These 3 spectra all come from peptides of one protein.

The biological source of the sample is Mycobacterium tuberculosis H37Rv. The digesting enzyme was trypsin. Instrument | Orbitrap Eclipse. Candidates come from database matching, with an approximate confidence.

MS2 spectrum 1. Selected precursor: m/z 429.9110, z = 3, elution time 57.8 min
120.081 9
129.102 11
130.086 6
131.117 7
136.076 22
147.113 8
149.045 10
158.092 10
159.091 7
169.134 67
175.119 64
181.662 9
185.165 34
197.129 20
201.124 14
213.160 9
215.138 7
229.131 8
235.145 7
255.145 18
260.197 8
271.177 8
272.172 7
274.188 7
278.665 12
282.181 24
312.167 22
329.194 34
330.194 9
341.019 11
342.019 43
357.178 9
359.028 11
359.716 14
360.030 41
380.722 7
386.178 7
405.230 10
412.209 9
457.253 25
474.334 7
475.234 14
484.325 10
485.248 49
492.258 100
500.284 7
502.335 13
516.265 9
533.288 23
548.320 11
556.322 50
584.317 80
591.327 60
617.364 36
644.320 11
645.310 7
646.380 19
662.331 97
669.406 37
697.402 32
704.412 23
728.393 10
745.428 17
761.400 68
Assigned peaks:
175.119  y_1 +R
272.172  y_2 +P
329.194  y_3 +G
492.258  y_4 +Y
591.327  y_5 +V
704.412  y_6 +I
386.178  b_4
485.248  b_5 +V
584.317  b_6 +V
697.402  b_7 +I
158.092  y_1-NH3
255.145  y_2-NH3
312.167  y_3-NH3
475.234  y_4-NH3
457.253  a_5
556.322  a_6
669.406  a_7
136.076  immonium Y
Match: GRDGVVIVYGPR, 99%

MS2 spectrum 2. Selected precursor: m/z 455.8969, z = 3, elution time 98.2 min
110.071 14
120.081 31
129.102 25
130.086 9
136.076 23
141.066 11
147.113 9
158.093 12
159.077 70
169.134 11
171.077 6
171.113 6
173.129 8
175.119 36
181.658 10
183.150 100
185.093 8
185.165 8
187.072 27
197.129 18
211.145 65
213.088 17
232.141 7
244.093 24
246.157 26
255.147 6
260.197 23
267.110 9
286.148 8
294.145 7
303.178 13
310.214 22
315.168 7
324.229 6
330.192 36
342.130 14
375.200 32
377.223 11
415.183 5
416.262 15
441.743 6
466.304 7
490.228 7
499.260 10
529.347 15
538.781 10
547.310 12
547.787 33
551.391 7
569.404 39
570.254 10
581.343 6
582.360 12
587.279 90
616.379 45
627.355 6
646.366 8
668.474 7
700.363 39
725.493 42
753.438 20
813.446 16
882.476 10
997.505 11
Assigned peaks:
175.119  y_1 +R
232.141  y_2 +G
303.178  y_3 +A
416.262  y_4 +L
529.347  y_5 +L
616.379  y_6 +S
753.438  y_7 +H
377.223  y_7++
882.476  y_8 +E
441.743  y_8++
997.505  y_9 +D
499.260  y_9++
547.787  y_10++ +P
158.093  y_1-NH3
538.781  y_10-H2O++
587.279  b_12-H2O++
129.102  a_2
342.130  int(PDE)
110.071  immonium H
Match: VGDPDEHSLLAGR, 99%
Likely interfering peptide: DAGVLPVLK, charge 2, m/z 456.28; its peaks: y_1 147.113, b_2 187.072, b_3 244.093, y_2 260.197, y_5 569.404, y_6 668.474, y_7 725.493

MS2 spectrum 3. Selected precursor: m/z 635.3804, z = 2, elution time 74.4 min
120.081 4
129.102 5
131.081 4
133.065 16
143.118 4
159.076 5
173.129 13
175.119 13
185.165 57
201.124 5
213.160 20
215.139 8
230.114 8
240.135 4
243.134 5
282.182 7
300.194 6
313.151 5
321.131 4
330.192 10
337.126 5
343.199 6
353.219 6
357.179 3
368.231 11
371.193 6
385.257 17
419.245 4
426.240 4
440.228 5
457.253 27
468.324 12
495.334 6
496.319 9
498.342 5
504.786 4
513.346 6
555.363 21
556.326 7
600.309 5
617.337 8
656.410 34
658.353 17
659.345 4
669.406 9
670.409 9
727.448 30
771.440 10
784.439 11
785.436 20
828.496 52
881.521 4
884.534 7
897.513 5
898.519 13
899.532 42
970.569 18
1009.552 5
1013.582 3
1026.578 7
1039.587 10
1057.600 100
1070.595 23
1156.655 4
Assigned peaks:
175.119  y_1 +R
385.257  y_3 +PL
498.342  y_4 +L
555.363  y_5 +G
656.410  y_6 +T
727.448  y_7 +A
828.496  y_8 +T
899.532  y_9 +A
970.569  y_10 +A
1057.600  y_11 +S
213.160  b_2 +LV
300.194  b_3 +S
368.231  y_3-NH3
881.521  y_9-H2O
1039.587  y_11-H2O
282.182  b_3-H2O
353.219  b_4-H2O
185.165  a_2
131.081  int(SA-CO)
159.076  int(SA)
230.114  int(SAA)
343.199  int(ATGL)
Match: LVSAATATGLPLR, 99%
Likely interfering peptide: LEQLDLVPANR, charge 2, m/z 634.35; its peaks: b_2 243.134, b_3 371.193, y_4 457.253, y_6 669.406, y_8 897.513

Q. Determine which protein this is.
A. Probable multifunctional mycocerosic acid synthase membrane-associated Mas (mas, I6Y231).